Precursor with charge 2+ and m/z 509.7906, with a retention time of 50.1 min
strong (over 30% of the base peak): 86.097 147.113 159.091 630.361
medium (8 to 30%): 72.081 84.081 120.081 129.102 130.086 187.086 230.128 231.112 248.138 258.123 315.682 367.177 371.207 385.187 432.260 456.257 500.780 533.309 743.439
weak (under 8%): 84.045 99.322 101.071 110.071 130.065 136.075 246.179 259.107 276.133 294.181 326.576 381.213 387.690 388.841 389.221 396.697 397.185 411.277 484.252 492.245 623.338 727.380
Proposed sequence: QFLPTWVK (prob. 0.99)
Mods: none; Calculated monoisotopic mass: 1017.5648 Da; Precursor error: +1.9 ppm; Share of listed intensity explained: 81%; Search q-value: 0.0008; Neutral mass: 1017.567 Da; Cleavage: one end was not made by the enzyme
Identified fragments: V immonium = 72.081, Q-NH3 immonium = 84.045, K-NH3 immonium = 84.081, L/I immonium = 86.097, a1 = 101.071, F immonium = 120.081, y1-H2O = 129.102, y1-NH3 = 130.086, y1 = 147.113, W immonium = 159.091, y2 = 246.179, a2 = 248.138, b2-H2O = 258.123, b2-NH3 = 259.107, b2 = 276.133, y5++ = 315.682, int. PTW-H2O = 367.177, b3-H2O = 371.207, int. PTW = 385.187, b3 = 389.221, y3 = 432.260, int. PTWV = 484.252, p-H2O++ = 500.780, y4 = 533.309, y5 = 630.361, y6 = 743.439

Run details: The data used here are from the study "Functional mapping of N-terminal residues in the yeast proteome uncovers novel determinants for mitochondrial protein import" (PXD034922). The specimen is from Saccharomyces cerevisiae. Conditions of this sample: strain: BY4741; material: cells; genotype: ARD1-protein A tagged; treatment: bait Ard1p (NatA); extract: IgG affinity purification of translating ribosomes (sel-TRAP). The enzyme used for digestion was trypsin. Fragmentation by HCD; spectra measured on Q Exactive.